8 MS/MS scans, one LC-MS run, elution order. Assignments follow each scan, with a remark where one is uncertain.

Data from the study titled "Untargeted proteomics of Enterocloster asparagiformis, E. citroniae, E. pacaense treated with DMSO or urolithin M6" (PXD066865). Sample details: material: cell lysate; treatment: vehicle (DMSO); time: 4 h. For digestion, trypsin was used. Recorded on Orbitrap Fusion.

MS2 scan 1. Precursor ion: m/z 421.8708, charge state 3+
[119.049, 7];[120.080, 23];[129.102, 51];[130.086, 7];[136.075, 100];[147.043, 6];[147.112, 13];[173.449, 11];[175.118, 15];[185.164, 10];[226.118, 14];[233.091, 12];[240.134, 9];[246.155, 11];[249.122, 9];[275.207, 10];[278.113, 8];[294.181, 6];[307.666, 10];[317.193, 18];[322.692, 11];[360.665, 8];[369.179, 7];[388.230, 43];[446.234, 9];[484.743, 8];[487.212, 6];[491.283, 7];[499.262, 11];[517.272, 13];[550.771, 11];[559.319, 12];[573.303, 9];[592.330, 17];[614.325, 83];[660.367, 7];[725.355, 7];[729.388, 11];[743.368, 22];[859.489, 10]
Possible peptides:
  YNS[+27.9949]KEPEAAAR (75%)
  [+27.9949]-YNSKEPEAAAR (10%)
  YNSK[+27.9949]EPEAAAR (5%)
Annotated peaks (top candidate):
mz,ion
136.075,imm Y
614.325,y_6
388.230,y_4
743.368,y_7
317.193,y_3
175.118,y_1
517.272,y_5
550.771,y_10 2+
499.262,y_5-H2O
246.155,y_2
307.666,y_6 2+
484.743,y_9-H2O 2+
278.113,b_2
369.179,int PEAA
725.355,y_7-H2O
487.212,int NS[+27.9949]KE

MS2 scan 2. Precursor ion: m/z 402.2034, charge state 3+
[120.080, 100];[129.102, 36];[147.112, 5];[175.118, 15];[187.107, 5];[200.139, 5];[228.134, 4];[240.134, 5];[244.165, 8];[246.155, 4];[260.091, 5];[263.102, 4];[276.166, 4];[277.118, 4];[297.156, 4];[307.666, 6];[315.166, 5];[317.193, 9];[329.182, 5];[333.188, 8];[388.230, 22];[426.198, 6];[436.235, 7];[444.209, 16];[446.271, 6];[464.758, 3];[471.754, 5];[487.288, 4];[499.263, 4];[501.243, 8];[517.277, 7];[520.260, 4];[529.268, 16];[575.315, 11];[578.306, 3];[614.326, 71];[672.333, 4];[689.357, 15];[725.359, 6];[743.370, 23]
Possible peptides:
  FN[+0.9840]AKEPEAAAR (99%)
Formula: C52H81N15O18
Calculated monoisotopic mass: 1203.5884 Da
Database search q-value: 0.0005
Source protein: NADPH-dependent butanol dehydrogenase (adh, C0D5Y6)
Location: 332-342
Order not fixed by the main ion series: none
Annotated peaks:
mz,ion
120.080,imm F
614.326,y_6
743.370,y_7
388.230,y_4
444.209,int N[+0.9840]AKE
529.268,y_10 2+
175.118,y_1
317.193,y_3
436.235,y_8 2+
517.277,y_5
307.666,y_6 2+
725.359,y_7-H2O
329.182,int AKE
471.754,y_9 2+
200.139,int AK
315.166,int N[+0.9840]AK
499.263,y_5-H2O
246.155,y_2
263.102,b_2
520.260,y_10-H2O 2+

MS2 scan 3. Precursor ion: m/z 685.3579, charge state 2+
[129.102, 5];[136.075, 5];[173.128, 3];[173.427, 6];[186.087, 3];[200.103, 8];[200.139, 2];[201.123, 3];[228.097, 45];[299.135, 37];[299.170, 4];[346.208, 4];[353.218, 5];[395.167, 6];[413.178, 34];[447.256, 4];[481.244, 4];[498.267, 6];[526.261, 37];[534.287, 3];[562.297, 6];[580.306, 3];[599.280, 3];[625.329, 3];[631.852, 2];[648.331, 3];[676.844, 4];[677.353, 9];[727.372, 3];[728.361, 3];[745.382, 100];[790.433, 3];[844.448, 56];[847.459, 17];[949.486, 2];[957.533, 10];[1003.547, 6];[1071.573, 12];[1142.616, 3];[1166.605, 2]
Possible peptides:
  [+27.9949]-AGAANIVPNSTGAAK (90%)
Formula: C57H96N18O21
Calculated monoisotopic mass: 1368.6997 Da
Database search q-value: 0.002
Order not fixed by the main ion series: A1-A3, G12-K15
Annotated peaks:
mz,ion
745.382,y_8
844.448,y_9
228.097,b_3
299.135,b_4
526.261,b_6
413.178,b_5
1071.573,y_11
957.533,y_10
200.103,a_3
498.267,a_6
395.167,b_5-H2O
129.102,y_1-H2O
676.844,precursor-NH3 2+
299.170,int ANI
346.208,y_4
447.256,y_5
534.287,y_6
727.372,y_8-H2O
186.087,int AN
201.123,y_2-NH3
625.329,b_7
728.361,y_8-NH3
1142.616,y_12
648.331,y_7
200.139,y_2-H2O

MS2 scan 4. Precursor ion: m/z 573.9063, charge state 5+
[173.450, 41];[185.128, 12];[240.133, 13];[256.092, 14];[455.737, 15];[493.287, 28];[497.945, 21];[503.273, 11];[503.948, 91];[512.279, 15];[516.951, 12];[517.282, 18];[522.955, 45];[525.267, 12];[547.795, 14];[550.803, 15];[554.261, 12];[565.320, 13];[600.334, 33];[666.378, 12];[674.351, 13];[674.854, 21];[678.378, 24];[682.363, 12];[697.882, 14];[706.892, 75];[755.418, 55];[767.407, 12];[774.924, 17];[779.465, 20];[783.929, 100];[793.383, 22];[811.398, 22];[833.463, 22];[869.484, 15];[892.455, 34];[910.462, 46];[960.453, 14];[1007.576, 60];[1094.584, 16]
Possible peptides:
  EKPQQAEVIAVGPGGVIEGKEVT[+27.9949]M[+15.9949]QVK (25%)
  EKPQQAEVIAVGPGGVIEGKEVTM[+15.9949]QVK[+27.9949] (5%)
Annotated peaks (top candidate):
mz,ion
910.462,b_8
892.455,b_8-H2O
793.383,b_7-H2O
811.398,b_7
1094.584,b_10
512.279,b_9 2+
455.737,b_8 2+
547.795,b_10 2+
240.133,b_2-H2O
554.261,int PQQAE
682.363,b_6
503.273,b_9-H2O 2+

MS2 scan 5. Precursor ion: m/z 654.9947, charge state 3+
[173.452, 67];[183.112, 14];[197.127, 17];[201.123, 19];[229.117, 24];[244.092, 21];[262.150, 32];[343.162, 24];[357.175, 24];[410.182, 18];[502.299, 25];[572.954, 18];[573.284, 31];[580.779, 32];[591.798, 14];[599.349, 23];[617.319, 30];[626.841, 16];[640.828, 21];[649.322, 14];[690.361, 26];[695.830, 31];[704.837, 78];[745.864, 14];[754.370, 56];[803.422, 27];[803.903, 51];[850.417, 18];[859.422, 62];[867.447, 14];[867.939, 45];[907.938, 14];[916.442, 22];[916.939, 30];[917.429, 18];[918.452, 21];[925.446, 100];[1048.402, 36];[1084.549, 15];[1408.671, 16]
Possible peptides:
  IDQVVPEIIDSVDGLNAK, carrying a calcium ion in place of two protons (+37.947 Da) at an undetermined site (90%)
Source protein: Aldehyde-alcohol dehydrogenase (adhE, A0A3E2V859)
Location: 5-22
Annotated peaks:
mz,ion
925.446,y_17 2+
704.837,y_13 2+
859.422,y_16-NH3 2+
754.370,y_14 2+
803.903,y_15 2+
867.939,y_16 2+
695.830,y_13-H2O 2+
617.319,y_6
916.939,y_17-NH3 2+
803.422,y_8
502.299,y_5
343.162,int DQV
357.175,b_3
229.117,b_2
916.442,y_17-H2O 2+
244.092,int DQ
918.452,y_9
201.123,a_2
197.127,int VP
1408.671,y_13
649.322,precursor-NH3 3+
745.864,y_14-NH3 2+

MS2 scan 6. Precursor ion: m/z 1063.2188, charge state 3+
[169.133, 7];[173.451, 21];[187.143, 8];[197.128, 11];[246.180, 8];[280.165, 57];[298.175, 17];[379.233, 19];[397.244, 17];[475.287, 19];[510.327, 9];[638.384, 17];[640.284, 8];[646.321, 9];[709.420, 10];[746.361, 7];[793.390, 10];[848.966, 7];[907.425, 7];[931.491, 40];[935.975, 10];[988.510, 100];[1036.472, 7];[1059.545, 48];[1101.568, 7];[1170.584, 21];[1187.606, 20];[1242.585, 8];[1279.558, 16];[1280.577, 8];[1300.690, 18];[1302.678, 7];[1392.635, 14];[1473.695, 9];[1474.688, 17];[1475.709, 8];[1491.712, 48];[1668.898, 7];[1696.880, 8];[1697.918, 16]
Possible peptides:
  VGM[+15.9949]TQIFNEN[+0.9840]GALVPVTVLQAGPC[+58.0055]VVTQVK (85%)
Annotated peaks:
mz,ion
988.510,y_9
280.165,int PVT-H2O
1059.545,y_10
1491.712,b_14
931.491,y_8
1170.584,y_11-NH3
1187.606,y_11
475.287,y_4
1300.690,y_12
298.175,int PVT
1474.688,b_14-NH3
397.244,int VPVT
638.384,int PVTVLQ
1279.558,b_12
1392.635,b_13
197.128,int VP
793.390,b_7
1473.695,b_14-H2O
646.321,b_6
510.327,int PVTVL
246.180,y_2
848.966,y_16 2+
169.133,int VP-CO
1036.472,b_9
907.425,b_8

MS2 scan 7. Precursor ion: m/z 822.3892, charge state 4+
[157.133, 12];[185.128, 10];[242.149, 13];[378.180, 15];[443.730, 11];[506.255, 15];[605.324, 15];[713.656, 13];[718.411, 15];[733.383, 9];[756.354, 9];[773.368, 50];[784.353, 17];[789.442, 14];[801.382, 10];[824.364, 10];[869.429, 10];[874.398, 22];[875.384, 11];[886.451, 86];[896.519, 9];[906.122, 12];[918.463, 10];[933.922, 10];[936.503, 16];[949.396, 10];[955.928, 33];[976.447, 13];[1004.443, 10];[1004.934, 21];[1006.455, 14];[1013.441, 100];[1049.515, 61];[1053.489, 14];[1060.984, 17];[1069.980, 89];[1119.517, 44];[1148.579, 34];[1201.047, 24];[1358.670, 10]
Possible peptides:
  KADDLTELYVIDYTNLNESDFALVNTSGK with a calcium ion in place of two protons (+37.947 Da) (unlocalised) (40%)
Annotated peaks:
mz,ion
1013.441,y_18 2+
1069.980,y_19 2+
886.451,b_8
1049.515,b_9
773.368,b_7
1119.517,y_20 2+
1148.579,b_10
955.928,y_17 2+
1201.047,y_21 2+
874.398,y_16 2+
1004.934,y_18-NH3 2+
1060.984,y_19-H2O 2+
605.324,y_6
378.180,b_7-H2O 2+
718.411,y_7
506.255,y_5
789.442,y_8
157.133,int AL-CO
443.730,b_8 2+
1004.443,y_18-H2O 2+
869.429,b_8-NH3
185.128,int AL

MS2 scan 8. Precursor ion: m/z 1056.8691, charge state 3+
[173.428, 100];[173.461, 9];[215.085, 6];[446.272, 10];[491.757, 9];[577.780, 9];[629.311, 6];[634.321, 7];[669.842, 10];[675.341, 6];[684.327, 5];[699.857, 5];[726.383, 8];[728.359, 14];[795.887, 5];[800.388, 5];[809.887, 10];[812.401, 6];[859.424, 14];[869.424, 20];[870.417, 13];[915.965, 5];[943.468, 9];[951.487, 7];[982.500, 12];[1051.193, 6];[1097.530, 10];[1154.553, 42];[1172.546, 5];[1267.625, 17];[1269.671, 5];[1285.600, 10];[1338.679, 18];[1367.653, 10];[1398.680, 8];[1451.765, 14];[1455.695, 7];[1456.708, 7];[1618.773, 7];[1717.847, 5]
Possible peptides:
  NIDTIDRN[+0.9840]GDGIIGYVLAIGDIGHNDSIAR (65%)
  N[+0.9840]IDTIDRNGDGIIGYVLAIGDIGHNDSIAR (20%)
Source protein: Substrate-binding domain-containing protein (WMQ36_30060, A0ABV1DFR0)
Location: 118-147
Annotated peaks (top candidate):
mz,ion
1154.553,y_11
869.424,y_8
1338.679,y_13
1267.625,y_12
1451.765,y_14
859.424,b_16 2+
728.359,b_14 2+
982.500,y_9
446.272,y_4
1285.600,b_12
669.842,y_13 2+
809.887,b_15 2+
1097.530,y_10
577.780,y_11 2+
491.757,y_9 2+
1398.680,b_13
726.383,y_14 2+
1456.708,b_14 iso1
1455.695,b_14
951.487,b_18 2+
634.321,y_12 2+
1618.773,b_15
812.401,y_7
675.341,y_6
1051.193,precursor-NH3 3+
915.965,b_17 2+
1717.847,b_16
699.857,b_13 2+